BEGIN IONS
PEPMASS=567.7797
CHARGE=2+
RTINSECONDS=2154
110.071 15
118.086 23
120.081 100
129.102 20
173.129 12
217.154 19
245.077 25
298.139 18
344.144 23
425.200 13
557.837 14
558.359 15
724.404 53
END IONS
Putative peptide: EDVVESSATVV, 85% / anything else, 15%
PTMs: none; Precursor mass error: -0.3 ppm; Backbone bonds with an ion: 4 of 10; From protein: Secreted beta-glucosidase sun1 (sun1, Q4WGL5); Precursor neutral mass: 1133.545 Da
Fragment assignments: [(118.086, "y(1)"), (217.154, "y(2)"), (245.077, "b(2)"), (344.144, "b(3)"), (425.200, "b(4)-H2O")]

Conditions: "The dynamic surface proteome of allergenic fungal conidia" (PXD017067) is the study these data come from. Proteins were cut into peptides with trypsin. The data come from Q Exactive.